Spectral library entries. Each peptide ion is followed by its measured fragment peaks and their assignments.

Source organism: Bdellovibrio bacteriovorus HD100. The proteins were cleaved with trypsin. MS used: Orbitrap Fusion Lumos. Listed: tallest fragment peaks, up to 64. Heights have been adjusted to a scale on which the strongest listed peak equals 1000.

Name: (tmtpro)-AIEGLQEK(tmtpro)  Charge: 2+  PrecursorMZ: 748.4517
(226.824 262); (230.170 133); (232.176 103); (233.128 110);
(233.179 137); (261.123 46); (305.214 222) cleaved tag; (348.256 158) a1;
(375.167 65); (376.251 684) b1; (388.289 46); (391.162 53);
(436.256 49); (438.227 51); (451.320 317) y1; (461.341 49) a2;
(489.336 257) b2; (523.320 105); (580.362 225) y2; (594.350 54);
(618.378 295) b3; (633.390 72); (636.337 89); (638.344 384);
(651.306 125); (652.311 183); (675.398 166) b4; (708.421 241) y3;
(737.385 115); (738.386 135); (760.487 105) a5; (766.403 305);
(788.482 246) b5; (846.440 60); (878.525 291) y5; (879.489 52);
(890.532 139); (916.547 185) b6; (994.518 130); (995.516 152);
(1007.569 222) y6; (1011.035 123); (1027.558 81); (1041.541 138);
(1042.039 247); (1045.585 229) b7; (1062.617 102); (1063.616 119);
(1106.568 57); (1107.573 81); (1108.572 92); (1109.565 94);
(1120.652 187) y7; (1180.602 105); (1191.697 119); (1263.735 95);
(1266.726 98); (1270.639 64); (1317.755 83); (1334.763 1000);
(1339.779 373); (1340.779 460); (1366.694 69); (1367.674 111)
Reliability: 99%

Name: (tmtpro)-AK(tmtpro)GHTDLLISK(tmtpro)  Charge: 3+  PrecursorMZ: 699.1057
(221.084 84); (225.043 210); (226.810 108); (226.825 852);
(230.170 143); (232.178 103); (233.181 107); (239.094 271);
(299.062 168); (305.215 169) cleaved tag; (321.209 514); (323.226 212);
(369.122 65); (370.123 84); (376.253 103) b1; (378.217 61);
(388.289 72); (390.784 68); (451.319 321) y1; (487.824 91);
(501.821 193) b4^2; (530.335 68); (538.351 822) y2; (552.347 107) b5^2;
(609.857 1000) b6^2; (651.433 514) y3; (666.399 462) b7^2; (667.388 256);
(677.726 232); (708.946 151); (709.448 160); (722.940 438) b8^2;
(723.440 469) b8^2 M+1; (745.314 98); (764.522 203) y4; (779.487 200) b9^2;
(877.601 240) y5; (896.048 83); (936.521 126); (967.587 493);
(968.088 968); (970.593 528); (1057.574 102); (1058.578 144);
(1064.591 72); (1093.682 77) y7; (1094.691 96) y7 M+1; (1172.645 65);
(1218.705 69) b6; (1219.727 73); (1237.763 68); (1283.737 88);
(1285.743 68); (1288.757 69); (1402.846 58); (1444.872 54) b8;
(1445.897 64); (1558.959 83); (1773.046 159); (1774.037 214);
(1783.069 109); (1785.081 106); (1787.063 91); (1788.070 114)
Reliability: 99%